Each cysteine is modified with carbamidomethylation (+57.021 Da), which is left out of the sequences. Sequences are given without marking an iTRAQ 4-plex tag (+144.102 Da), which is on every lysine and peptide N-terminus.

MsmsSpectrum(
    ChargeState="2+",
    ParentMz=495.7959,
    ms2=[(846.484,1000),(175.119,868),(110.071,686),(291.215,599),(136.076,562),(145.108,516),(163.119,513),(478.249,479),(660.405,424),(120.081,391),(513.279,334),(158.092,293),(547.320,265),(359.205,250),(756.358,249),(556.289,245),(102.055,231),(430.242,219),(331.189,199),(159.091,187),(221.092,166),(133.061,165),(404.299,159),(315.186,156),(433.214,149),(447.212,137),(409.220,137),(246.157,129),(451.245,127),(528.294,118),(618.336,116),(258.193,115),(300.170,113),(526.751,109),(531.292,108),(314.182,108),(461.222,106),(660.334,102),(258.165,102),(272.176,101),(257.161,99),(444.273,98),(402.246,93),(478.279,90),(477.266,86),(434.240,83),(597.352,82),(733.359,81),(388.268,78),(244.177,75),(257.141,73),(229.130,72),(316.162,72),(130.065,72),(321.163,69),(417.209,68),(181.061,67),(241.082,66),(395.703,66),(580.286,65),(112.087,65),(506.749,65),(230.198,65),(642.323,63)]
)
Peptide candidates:
* WILTSAR (0.98)
Modified residues: only the fixed ones | Calculated mass: 989.5780 Da | Precursor mass error: -0.8 ppm | Residues whose order the peaks leave open: T4-S5
Peak identities: 112.087 (immonium R-NH3) | 145.108 (cleaved tag) | 158.092 (y1-NH3) | 159.091 (immonium W) | 175.119 (y1) | 229.130 (y2-NH3) | 246.157 (y2) | 316.162 (y3-NH3) | 331.189 (b1) | 417.209 (y4-NH3) | 434.240 (y4) | 444.273 (b2) | 547.320 (y5) | 660.405 (y6)

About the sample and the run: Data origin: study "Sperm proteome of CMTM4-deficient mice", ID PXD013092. The origin of the sample is Mus musculus. Recorded for this sample: material: sperm; itraq mix: Cmtm4 knockout and wild type. Digestion: trypsin. The experiment used Q Exactive as its mass spectrometer.